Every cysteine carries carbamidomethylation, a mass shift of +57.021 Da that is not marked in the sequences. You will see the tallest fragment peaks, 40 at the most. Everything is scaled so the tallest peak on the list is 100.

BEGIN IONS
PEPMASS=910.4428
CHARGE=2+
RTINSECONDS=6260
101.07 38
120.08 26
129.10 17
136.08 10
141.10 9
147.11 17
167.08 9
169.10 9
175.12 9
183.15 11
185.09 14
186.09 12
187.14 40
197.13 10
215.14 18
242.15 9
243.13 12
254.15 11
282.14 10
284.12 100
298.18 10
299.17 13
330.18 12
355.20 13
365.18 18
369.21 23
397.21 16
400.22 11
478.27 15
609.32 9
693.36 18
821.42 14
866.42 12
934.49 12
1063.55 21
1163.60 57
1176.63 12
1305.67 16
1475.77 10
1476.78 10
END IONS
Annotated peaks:
120.08 F immonium
129.10 y1-H2O
147.11 y1
609.32 y5
866.42 y8
1163.60 y11
Candidate peptides: {"EMPADLPSLAADFVESK": 0.70}

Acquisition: The study's record names Mycobacterium tuberculosis and Homo sapiens. The sample: extract: FASP tryptic digest. Digestion enzyme: trypsin. Fragmentation: HCD; instrument: Q Exactive.